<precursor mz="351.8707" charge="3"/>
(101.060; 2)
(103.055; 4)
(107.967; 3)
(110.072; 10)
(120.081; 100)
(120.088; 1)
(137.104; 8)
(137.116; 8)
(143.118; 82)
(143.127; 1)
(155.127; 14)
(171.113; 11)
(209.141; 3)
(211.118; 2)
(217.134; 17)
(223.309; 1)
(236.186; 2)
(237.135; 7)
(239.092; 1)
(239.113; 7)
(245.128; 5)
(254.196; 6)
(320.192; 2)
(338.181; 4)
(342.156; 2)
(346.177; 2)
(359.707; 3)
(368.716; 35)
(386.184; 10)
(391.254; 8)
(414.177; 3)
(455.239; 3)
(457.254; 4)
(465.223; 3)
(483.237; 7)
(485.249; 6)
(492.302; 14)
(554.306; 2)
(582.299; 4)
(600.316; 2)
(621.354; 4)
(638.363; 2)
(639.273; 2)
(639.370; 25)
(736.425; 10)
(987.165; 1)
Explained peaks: y1 = 155.13; y2 = 254.20; y3 = 391.25; y4 = 492.30; y5 = 639.37; y5²⁺ = 320.19; y6 = 736.43; y6²⁺ = 368.72; b2 = 171.11; y1-H2O = 137.12; y2-H2O = 236.19; y6-H2O²⁺ = 359.71; a2 = 143.12; internal-HV-CO = 209.14; internal-TH-CO = 211.12; internal-FP-CO = 217.13; internal-HV = 237.14; internal-TH = 239.11; internal-FP = 245.13; internal-THV = 338.18; internal-PFT = 346.18; internal-FTH = 386.18; internal-PFTH = 483.24; internal-FTHV = 485.25; imm H = 110.07; imm F = 120.08
Candidates, best first:
  GLFPFTHVK[+8.0142] (0.99)
PTMs: a heavy SILAC label on K9
Molecular formula: C46[13C]6H76N10[15N]2O11
Intensity explained: 88%
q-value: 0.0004
Taxon: Homo sapiens
Precursor neutral mass: 1052.590 Da
Residues the ladder does not order: G1-L2

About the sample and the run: The sample was taken from Homo sapiens. Conditions of this sample: strain: SNU-1; material: cells; health: stomach cancer; fraction: fraction 7. Protein digestion was performed with trypsin. The peptide ions were fragmented by HCD; the mass spectrometer was Q Exactive.